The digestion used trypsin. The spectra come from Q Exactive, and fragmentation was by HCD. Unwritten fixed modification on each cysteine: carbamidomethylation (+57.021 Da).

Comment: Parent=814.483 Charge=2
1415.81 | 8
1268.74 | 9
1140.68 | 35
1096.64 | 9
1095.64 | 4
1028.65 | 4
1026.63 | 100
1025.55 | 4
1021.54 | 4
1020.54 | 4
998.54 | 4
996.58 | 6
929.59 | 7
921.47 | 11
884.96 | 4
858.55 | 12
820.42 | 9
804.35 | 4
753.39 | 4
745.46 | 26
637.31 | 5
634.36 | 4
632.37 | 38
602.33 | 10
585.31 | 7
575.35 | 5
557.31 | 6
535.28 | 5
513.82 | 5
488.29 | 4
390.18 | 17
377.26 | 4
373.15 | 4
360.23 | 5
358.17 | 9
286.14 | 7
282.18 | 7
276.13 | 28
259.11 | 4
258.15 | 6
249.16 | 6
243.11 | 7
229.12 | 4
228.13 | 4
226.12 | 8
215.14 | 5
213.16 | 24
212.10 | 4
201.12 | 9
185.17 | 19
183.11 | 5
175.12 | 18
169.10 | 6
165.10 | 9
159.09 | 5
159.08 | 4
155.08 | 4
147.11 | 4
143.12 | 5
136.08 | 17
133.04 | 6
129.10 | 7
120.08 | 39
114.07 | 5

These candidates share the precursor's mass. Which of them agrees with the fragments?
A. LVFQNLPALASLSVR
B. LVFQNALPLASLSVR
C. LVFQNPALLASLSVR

Option C.

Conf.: 99%
Marked peaks:
175.12	y1 +R
632.37	y6
745.46	y7 +L
858.55	y8 +L
929.59	y9 +A
1026.63	y10 +P
513.82	y10++
1140.68	y11 +N
1268.74	y12 +Q
1415.81	y13 +F
213.16	b2 +LV
360.23	b3 +F
488.29	b4 +Q
602.33	b5 +N
996.58	b9
585.31	b5-NH3
753.39	b7-NH3
185.17	a2
159.08	int. AS
169.10	int. PA
183.11	int. SL-H2O
201.12	int. SL
212.10	int. NP
243.11	int. QN
276.13	int. FQ
282.18	int. PAL
390.18	int. FQN
120.08	imm(F)